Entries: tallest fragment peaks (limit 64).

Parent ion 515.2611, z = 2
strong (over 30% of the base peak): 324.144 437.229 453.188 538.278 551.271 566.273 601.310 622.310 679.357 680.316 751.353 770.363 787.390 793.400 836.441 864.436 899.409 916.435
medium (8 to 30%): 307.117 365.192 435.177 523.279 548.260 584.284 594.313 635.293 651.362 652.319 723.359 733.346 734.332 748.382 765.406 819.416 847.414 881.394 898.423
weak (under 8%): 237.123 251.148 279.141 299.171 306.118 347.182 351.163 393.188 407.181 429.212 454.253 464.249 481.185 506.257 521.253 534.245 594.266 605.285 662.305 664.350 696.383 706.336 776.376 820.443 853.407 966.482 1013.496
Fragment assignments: y2 = 237.123, int. LNA = 299.171, int. WH = 324.144, y3 = 351.163, int. HLN = 365.192, b3 = 429.212, int. EWH-H2O = 435.177, int. WHL = 437.229, int. EWH = 453.188, y4 = 464.249, precursor-H2O++ = 506.257, a4 = 538.278, b4-H2O = 548.260, int. WHLN = 551.271, b4 = 566.273, y5-NH3 = 584.284, y5 = 601.310, a5 = 651.362, b5 = 679.357, a6 = 765.406, y6-NH3 = 770.363, b6-NH3 = 776.376, y6 = 787.390, b6 = 793.400, a7 = 836.441, b7-NH3 = 847.414, b7 = 864.436, y7-H2O = 898.423, y7-NH3 = 899.409, y7 = 916.435
ID: IEWHLNAF (99%)
Modified residues: none
Chemical formula: C50H68N12O12
Mass error: -0.3 ppm
Backbone bonds with an ion: 7 of 7
Neutral mass: 1028.508 Da
Specificity: one end was not made by the enzyme
Order not fixed by the main ion series: none

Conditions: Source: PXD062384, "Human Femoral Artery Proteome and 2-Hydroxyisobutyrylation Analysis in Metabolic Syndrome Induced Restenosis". The origin of the sample is Homo sapiens. Tissue ground in liquid nitrogen, lysed in Triton X-100 buffer with protease inhibitors, acetone precipitated, trypsin digested, reduced and alkylated, desalted on Strata X SPE; Khib peptide enrichment for the modification analysis; timsTOF Pro LC-MS/MS. The protein sample was treated with trypsin for digestion. These spectra were measured on timsTOF Pro. Fragments with a clear isotope pattern were recalculated as singly charged ions.